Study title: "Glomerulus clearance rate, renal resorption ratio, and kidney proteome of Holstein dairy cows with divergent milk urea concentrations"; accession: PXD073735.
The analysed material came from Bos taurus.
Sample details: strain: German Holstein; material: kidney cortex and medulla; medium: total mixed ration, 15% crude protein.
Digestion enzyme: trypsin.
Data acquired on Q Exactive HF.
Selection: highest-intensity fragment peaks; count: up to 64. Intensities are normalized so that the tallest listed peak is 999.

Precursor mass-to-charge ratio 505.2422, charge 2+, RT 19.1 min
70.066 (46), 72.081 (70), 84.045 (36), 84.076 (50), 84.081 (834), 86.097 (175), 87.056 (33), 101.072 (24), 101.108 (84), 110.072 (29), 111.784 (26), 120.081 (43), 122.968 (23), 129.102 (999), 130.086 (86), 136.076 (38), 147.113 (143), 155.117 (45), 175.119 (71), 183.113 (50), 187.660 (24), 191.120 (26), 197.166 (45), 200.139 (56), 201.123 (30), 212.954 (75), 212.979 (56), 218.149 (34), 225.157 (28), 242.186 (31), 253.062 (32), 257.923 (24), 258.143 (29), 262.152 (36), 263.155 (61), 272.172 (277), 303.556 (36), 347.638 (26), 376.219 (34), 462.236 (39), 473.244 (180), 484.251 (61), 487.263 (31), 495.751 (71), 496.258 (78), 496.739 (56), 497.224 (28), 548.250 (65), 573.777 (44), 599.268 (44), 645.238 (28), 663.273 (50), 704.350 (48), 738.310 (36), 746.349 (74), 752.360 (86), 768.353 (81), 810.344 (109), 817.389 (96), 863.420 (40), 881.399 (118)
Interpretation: KAFDM[Oxidation]EPR
Confidence in the match: secure, 99%
Competing matches: nothing close
Chemical formula: C43H68N12O14S
Monoisotopic mass: 1008.4699 Da
Backbone bonds with an ion: 5 of 7
Neutral mass: 1008.470 Da
Order not shown by the fragments: K1-A2, M5-E6
Ions assigned:
70.066 46 P immonium
72.081 70 ?
84.045 36 E-H2O immonium
84.076 50 ?
84.081 834 K-NH3 immonium
86.097 175 ?
87.056 33 ?
101.072 24 ?
101.108 84 a1
110.072 29 ?
111.784 26 ?
120.081 43 F immonium
122.968 23 ?
129.102 999 ?
130.086 86 ?
136.076 38 ?
147.113 143 ?
155.117 45 ?
175.119 71 y1
183.113 50 b2-NH3
187.660 24 ?
191.120 26 ?
197.166 45 ?
200.139 56 b2
201.123 30 ?
212.954 75 ?
212.979 56 ?
218.149 34 ?
225.157 28 ?
242.186 31 ?
253.062 32 ?
257.923 24 ?
258.143 29 ?
262.152 36 ?
263.155 61 ?
272.172 277 y2
303.556 36 ?
347.638 26 ?
376.219 34 ?
462.236 39 b4
473.244 180 precursor-CH4SO^2+
484.251 61 y4-CH4SO
487.263 31 ?
495.751 71 ?
496.258 78 ?
496.739 56 ?
497.224 28 ?
548.250 65 y4
573.777 44 ?
599.268 44 ?
645.238 28 ?
663.273 50 y5
704.350 48 ?
738.310 36 b6
746.349 74 y6-CH4SO
752.360 86 ?
768.353 81 ?
810.344 109 y6
817.389 96 y7-CH4SO
863.420 40 ?
881.399 118 ?